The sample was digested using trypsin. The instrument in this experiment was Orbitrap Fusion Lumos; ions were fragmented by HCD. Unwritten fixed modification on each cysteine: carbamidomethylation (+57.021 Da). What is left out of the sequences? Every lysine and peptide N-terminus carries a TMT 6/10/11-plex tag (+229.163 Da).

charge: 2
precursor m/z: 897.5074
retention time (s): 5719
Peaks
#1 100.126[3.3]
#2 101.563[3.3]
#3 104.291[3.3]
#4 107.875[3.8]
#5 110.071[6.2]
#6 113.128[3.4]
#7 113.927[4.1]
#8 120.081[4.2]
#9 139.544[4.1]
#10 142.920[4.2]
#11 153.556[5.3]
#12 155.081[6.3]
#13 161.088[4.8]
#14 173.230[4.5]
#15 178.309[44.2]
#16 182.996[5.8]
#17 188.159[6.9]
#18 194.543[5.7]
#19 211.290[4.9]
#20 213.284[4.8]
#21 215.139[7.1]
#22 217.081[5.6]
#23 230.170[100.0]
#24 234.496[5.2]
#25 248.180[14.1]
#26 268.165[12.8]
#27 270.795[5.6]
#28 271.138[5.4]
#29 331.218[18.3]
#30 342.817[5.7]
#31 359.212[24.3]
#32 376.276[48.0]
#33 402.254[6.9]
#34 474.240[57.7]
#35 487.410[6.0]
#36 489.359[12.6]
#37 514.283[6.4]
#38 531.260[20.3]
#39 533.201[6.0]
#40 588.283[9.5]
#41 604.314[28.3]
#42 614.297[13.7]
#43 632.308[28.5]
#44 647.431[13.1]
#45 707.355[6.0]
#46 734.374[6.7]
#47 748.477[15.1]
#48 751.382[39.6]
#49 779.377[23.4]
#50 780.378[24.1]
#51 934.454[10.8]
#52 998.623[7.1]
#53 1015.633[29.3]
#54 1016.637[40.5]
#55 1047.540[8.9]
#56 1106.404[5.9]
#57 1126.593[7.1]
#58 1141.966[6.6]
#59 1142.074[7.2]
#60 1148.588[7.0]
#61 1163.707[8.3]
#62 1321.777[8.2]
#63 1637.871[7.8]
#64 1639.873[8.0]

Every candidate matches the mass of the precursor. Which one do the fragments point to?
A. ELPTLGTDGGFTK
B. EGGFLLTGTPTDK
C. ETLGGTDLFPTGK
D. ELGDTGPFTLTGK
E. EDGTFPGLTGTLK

E, namely EDGTFPGLTGTLK. b and y ions matched in the spectrum: 2 for A, 3 for B, 2 for C, 4 for D and 10 for E.

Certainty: 0.99
Peak identities: cleaved tag at 230.170; b2+ at 474.240; y1+ at 376.276; a5+ at 751.382; y8+ at 1015.633; b4+ at 632.308; a4+ at 604.314; b1+ at 359.212; b5+ at 779.377; b3+ at 531.260; a1+ at 331.218; y5+ at 748.477; b4-H2O+ at 614.297; y4+ at 647.431; internal-PGL at 268.165; y2+ at 489.359; F immonium at 120.081